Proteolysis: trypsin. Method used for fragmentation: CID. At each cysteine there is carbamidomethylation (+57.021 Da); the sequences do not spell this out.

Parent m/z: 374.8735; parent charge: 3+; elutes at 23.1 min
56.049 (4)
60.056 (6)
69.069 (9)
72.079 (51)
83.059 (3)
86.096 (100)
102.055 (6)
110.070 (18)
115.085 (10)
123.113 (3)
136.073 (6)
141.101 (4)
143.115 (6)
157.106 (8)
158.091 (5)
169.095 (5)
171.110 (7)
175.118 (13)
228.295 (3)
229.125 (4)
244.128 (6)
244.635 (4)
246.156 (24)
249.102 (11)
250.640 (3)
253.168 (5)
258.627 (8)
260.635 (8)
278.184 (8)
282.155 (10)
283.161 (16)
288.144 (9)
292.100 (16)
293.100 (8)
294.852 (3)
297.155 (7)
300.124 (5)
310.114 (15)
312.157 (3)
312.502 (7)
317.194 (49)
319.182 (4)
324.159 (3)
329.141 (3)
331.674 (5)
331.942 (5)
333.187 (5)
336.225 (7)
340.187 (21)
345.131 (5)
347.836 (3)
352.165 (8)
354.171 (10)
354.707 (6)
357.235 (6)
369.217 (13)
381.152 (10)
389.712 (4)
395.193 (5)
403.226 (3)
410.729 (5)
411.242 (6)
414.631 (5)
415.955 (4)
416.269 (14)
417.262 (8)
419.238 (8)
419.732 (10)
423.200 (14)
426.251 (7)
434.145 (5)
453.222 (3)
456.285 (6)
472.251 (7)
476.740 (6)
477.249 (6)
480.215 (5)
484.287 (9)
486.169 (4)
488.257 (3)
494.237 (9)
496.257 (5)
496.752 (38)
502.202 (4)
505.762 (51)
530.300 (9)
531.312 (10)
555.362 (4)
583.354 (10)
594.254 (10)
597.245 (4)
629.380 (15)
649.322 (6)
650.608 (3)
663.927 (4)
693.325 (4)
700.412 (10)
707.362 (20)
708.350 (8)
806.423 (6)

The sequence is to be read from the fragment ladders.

Neutral mass 1121.599 Da (precursor m/z 374.8735, 3+).

The y series is read from the C-terminus and starts from water plus a proton (19.018):
y1 175.118: +156.100 = R
y2 246.156: +71.038 = A
y3 317.194: +71.038 = A
y4 416.269: +99.075 = V
y5 530.300: +114.031 = N
y6 629.380: +99.080 = V
y7 700.412: +71.032 = A
The gap from the last y ion to the whole peptide (MH+) is 422.19, which corresponds to an unresolved gap

Here is the b series, read from the N-terminus and starting from a proton (1.007):
b2 171.110: +170.103 = a gap (could be A + V, or G + L/I, in either order)
b4 423.200: +252.090 = a gap (could be D + H, in either order)
b5 494.237: +71.037 = A
b? 806.423: +312.186 = tentatively R + R
Going from the last b ion to the whole peptide (MH+ minus water): 298.17 = an unresolved gap

From these steps alone: <gap 170.103><gap 252.090>AVNVAAR.

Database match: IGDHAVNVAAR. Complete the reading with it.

170.103 Da is IG, whose residues add up to 170.106.
252.090 Da is DH, whose residues add up to 252.086.
The whole peptide comes to 1121.594 Da, against 1121.599 measured.

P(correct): 99%
Peak labels:
mz,ion
175.118,y1+
246.156,y2+
317.194,y3+
416.269,y4+
530.300,y5+
629.380,y6+
700.412,y7+
419.238,y8++
171.110,b2+
423.200,b4+
494.237,b5+
297.155,b6++
354.171,b7++
806.423,b8+
158.091,y1-NH3+
229.125,y2-NH3+
410.729,y8-NH3++
496.257,y10-H2O++
496.752,y10-NH3++
395.193,b8-NH3++
310.114,int(GDH)
381.152,int(GDHA)
72.079,V immonium
86.096,L/I immonium
110.070,H immonium